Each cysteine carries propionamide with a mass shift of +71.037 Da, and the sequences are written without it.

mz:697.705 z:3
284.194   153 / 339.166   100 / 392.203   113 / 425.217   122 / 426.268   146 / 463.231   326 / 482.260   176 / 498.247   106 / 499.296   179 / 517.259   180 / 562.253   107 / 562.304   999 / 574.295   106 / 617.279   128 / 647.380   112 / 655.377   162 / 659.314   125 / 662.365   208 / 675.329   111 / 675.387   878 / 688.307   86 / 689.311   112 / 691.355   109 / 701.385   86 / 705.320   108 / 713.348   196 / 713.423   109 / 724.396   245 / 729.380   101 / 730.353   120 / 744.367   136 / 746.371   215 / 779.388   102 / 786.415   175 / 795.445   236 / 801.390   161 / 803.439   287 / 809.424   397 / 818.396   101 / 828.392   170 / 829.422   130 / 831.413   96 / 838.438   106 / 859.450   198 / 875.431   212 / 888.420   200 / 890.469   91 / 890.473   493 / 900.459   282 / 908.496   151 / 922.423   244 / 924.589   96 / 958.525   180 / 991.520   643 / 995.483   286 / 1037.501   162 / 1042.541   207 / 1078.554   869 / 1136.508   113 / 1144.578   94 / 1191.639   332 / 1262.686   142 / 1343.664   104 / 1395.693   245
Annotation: {"463.23": "y4", "562.30": "y5", "675.39": "y6", "803.44": "y7", "890.47": "y8", "991.52": "y9", "1078.55": "y10", "1191.64": "y11", "1262.69": "y12", "284.19": "b3", "426.27": "b5", "655.38": "b7", "829.42": "b8", "900.46": "b9", "786.42": "y7-NH3"}
Rank 1: VIAAATQCALSTSQLVACAK (firm, 99%)
Molecular formula: C88H155N25O29S2 | Calculated mass: 2090.0864 Da | Backbone bonds with an ion: 12 of 19 | Source protein: Talin-2 (TLN2, Q9Y4G6) | Residues: 705-724 | Taxon: Homo sapiens | Order not shown by the fragments: V1-A3, T6-Q7, A17-K20

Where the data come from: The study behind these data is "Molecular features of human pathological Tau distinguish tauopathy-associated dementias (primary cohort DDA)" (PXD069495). Species: Homo sapiens. Sample conditions: material: cerebral cortex; clinical group: Alzheimer disease; extract: sarkosyl-insoluble fraction. Digested with trypsin. Measurements were performed with timsTOF Pro as the instrument.